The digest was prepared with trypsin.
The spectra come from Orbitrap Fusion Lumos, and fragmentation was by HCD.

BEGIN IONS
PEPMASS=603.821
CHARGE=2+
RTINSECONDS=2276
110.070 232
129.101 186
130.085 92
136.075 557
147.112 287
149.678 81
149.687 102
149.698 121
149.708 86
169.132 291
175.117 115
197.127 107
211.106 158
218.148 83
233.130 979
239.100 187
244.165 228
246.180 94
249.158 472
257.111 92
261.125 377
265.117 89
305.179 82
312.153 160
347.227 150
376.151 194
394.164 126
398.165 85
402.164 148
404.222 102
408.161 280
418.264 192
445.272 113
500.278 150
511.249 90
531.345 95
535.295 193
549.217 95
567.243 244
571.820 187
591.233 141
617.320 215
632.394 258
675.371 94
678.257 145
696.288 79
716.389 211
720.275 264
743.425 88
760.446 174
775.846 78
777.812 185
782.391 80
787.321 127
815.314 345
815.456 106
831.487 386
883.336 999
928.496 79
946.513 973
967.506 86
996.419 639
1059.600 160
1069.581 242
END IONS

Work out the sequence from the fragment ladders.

A neutral mass of 1205.627 Da follows from the precursor at m/z 603.821 with charge 2+.

y series read C-terminus first; origin at water plus a proton (19.018):
y1 147.112: +128.094 = K
y2 246.180: +99.068 = V
y3 347.227: +101.047 = T
y4 418.264: +71.037 = A
y5 531.345: +113.081 = L/I
y6 632.394: +101.049 = T
y7 760.446: +128.052 = Q
y8 831.487: +71.041 = A
y9 946.513: +115.026 = D
y10 1059.600: +113.087 = L/I
From the last y ion to the intact peptide (MH+): 147.03 = M(+15.99)

In the b series, reading runs from the N-terminus and begins at a proton (1.007):
b2 261.125: +260.118 = a mass that would fit L/I + M(+15.99), or P + Y
b3 376.151: +115.026 = D

The sequence assigned to this spectrum is M(ox)LDAQTIATVK, and its computed mass is 1205.633 Da. The mass differences alone cannot distinguish L from I.

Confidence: 99%
Ion assignments:
* 129.101 = y1-18
* 130.085 = y1-17
* 147.112 = y1
* 197.127 = b2-64
* 233.130 = a2
* 246.180 = y2
* 261.125 = b2
* 312.153 = b3-64
* 347.227 = y3
* 376.151 = b3
* 418.264 = y4
* 511.249 = b5-64
* 531.345 = y5
* 571.820 = precursor-64^2+
* 632.394 = y6
* 743.425 = y7-17
* 760.446 = y7
* 831.487 = y8
* 928.496 = y9-18
* 946.513 = y9
* 1059.600 = y10